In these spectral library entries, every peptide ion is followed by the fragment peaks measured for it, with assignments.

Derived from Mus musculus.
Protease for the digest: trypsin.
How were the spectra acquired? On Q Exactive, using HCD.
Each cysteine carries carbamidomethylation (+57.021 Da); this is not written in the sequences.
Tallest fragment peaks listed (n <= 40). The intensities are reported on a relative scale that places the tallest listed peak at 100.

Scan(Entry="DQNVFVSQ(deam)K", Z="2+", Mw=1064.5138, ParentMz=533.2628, peaks=[(74.06,8),(84.04,21,"immonium Q-NH3"),(84.08,49,"immonium K-NH3"),(86.10,67),(87.06,8,"immonium N"),(88.04,40,"a1"),(101.07,11,"immonium Q"),(110.07,24),(112.09,7),(120.08,30,"immonium F"),(129.07,9),(129.10,36,"y1-H2O"),(130.09,16,"y1-NH3"),(133.06,65),(136.08,16),(147.11,28,"y1"),(175.12,15),(186.12,10),(205.46,11),(205.47,100),(214.12,10),(219.15,10),(226.08,13,"b2-H2O"),(227.07,15,"b2-NH3"),(244.09,42,"b2"),(247.14,13),(258.14,12,"y2-H2O"),(276.15,12,"y2"),(302.87,14),(308.81,7),(341.11,11,"b3-NH3"),(358.13,7,"b3"),(361.19,11,"internal NVF"),(363.19,55,"y3"),(425.73,28),(462.25,22,"y4"),(609.32,32,"y5"),(656.41,7),(708.39,15,"y6"),(822.43,27,"y7")])
Est. probability: 99%

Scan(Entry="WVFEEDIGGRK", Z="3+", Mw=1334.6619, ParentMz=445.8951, peaks=[(102.06,39,"immonium E"),(104.11,12),(110.07,23),(110.10,10),(112.09,8,"immonium R-NH3"),(114.09,13),(129.10,49,"y1-H2O"),(130.09,8,"y1-NH3"),(136.08,58),(137.11,17),(147.11,8,"y1"),(158.09,8),(175.12,89),(197.13,9),(206.34,35),(209.09,32),(215.14,8),(226.12,13),(248.16,8),(252.13,35),(265.12,11),(265.67,13,"y5^2+"),(269.16,17),(303.21,24,"y2"),(321.19,23),(330.19,10),(400.23,24,"y4-NH3"),(417.26,100,"y4"),(419.87,8),(428.26,10),(432.22,12),(440.22,11,"prec-NH3^3+"),(530.34,32,"y5"),(533.76,8),(620.34,8),(659.27,11),(659.38,15),(676.29,15),(774.41,23,"y7"),(903.45,13,"y8")])
Est. probability: 90%
Close rivals: WVFEDEIGGRK [10%]